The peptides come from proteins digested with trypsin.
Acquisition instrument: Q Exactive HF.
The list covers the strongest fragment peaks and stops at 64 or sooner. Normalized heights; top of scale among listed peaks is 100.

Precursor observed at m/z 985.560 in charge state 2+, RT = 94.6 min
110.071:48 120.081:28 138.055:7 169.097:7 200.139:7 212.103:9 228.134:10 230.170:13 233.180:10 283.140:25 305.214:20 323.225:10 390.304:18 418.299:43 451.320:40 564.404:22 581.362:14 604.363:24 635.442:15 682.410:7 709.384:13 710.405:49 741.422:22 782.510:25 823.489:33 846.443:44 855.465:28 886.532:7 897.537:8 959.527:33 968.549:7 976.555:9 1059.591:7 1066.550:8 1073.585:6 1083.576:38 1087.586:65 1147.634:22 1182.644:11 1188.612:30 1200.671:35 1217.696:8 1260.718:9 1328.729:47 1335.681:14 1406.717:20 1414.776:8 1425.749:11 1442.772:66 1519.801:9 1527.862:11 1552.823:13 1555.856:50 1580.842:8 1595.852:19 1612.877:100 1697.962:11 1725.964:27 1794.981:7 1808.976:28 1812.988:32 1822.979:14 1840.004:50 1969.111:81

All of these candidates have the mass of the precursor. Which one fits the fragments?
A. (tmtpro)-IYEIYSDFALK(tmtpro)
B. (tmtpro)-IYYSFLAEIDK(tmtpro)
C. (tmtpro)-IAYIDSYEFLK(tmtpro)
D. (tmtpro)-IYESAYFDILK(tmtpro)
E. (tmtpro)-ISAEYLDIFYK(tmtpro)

A

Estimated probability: 0.99
Marked peaks:
120.08	imm(F)
305.21	tag ion
390.30	a1
418.30	b1
451.32	y1
564.40	y2
581.36	b2
635.44	y3
682.41	a3
710.41	b3
782.51	y4
823.49	b4
897.54	y5
968.55	b5-H2O
976.56	p-H2O^2+
1073.59	b6
1147.63	y7
1188.61	b7
1260.72	y8
1335.68	b8
1406.72	b9
1519.80	b10
1552.82	y10